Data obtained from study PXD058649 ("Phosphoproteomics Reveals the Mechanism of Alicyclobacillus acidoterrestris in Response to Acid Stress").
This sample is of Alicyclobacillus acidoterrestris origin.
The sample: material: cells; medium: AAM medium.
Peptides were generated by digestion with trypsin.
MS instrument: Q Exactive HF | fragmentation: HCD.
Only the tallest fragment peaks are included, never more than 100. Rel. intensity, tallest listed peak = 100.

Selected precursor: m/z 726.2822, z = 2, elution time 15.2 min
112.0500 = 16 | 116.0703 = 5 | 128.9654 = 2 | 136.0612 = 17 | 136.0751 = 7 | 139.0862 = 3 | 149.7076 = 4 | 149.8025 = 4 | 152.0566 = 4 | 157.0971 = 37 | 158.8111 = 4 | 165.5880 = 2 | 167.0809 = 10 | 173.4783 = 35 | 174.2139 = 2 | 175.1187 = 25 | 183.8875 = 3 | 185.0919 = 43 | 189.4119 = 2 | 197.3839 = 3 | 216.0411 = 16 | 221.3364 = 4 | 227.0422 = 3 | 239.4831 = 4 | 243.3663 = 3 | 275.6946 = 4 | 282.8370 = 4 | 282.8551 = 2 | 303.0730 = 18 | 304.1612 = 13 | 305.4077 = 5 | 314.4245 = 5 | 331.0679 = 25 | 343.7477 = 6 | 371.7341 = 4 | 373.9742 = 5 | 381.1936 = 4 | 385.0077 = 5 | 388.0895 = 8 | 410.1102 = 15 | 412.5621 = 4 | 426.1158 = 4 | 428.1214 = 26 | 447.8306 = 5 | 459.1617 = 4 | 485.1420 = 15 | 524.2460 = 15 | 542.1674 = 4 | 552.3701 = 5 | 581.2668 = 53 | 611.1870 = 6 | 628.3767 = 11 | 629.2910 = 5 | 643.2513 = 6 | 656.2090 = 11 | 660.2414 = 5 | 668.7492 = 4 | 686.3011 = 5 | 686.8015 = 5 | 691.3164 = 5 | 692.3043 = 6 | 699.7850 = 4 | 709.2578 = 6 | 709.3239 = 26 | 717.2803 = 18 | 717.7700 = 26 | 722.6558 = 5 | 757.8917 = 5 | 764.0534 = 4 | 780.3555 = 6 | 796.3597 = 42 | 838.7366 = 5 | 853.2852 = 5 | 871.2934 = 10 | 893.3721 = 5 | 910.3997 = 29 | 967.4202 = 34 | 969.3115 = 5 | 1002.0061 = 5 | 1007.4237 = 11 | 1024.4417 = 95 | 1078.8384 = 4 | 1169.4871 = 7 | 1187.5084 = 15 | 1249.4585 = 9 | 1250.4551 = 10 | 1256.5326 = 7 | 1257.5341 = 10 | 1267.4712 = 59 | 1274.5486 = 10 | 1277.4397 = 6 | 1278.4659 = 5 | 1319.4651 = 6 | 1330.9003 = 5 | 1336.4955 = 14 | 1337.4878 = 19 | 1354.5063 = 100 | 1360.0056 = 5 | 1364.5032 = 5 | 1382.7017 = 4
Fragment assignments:
m/z 175.1187: y1 +R
m/z 304.1612: y2 +E
m/z 524.2460: y4 +GY
m/z 581.2668: y5 +G
m/z 709.3239: y6 +Q
m/z 796.3597: y7 +S
m/z 910.3997: y8 +N
m/z 967.4202: y9 +G
m/z 1024.4417: y10 +G
m/z 1267.4712: y11 +Y[Phospho]
m/z 1354.5063: y12 +S
m/z 185.0919: b2 +PS
m/z 428.1214: b3 +Y[Phospho]
m/z 485.1420: b4 +G
m/z 542.1674: b5 +G
m/z 656.2090: b6 +N
m/z 871.2934: b8 +SQ
m/z 1277.4397: b12
m/z 691.3164: y6-H2O
m/z 692.3043: y6-NH3
m/z 893.3721: y8-NH3
m/z 1007.4237: y10-NH3
m/z 1249.4585: y11-H2O
m/z 1250.4551: y11-NH3
m/z 1336.4955: y12-H2O
m/z 1337.4878: y12-NH3
m/z 668.7492: y12-H2O++
m/z 167.0809: b2-H2O
m/z 410.1102: b3-H2O
m/z 853.2852: b8-H2O
m/z 157.0971: a2
m/z 717.2803: p-H2O++
m/z 717.7700: p-NH3++
m/z 303.0730: int. SY[Phospho]-CO
m/z 331.0679: int. SY[Phospho]
m/z 388.0895: int. SY[Phospho]G
m/z 136.0751: imm(Y)
m/z 216.0411: imm(Y(ph))
Rank 1: PSY[Phospho]GGNSQGGYER
Confidence: 0.99
Formula: C57H83N18O25P
Monoisotopic mass: 1450.5514 Da
Mass error: -1.1 ppm
Backbone bonds with an ion: 11 of 12
Source protein: S1 domain-containing RNA-binding protein (K1I37_01405, T0CKY8)
Protein's organism: Alicyclobacillus acidoterrestris
Neutral mass: 1450.550 Da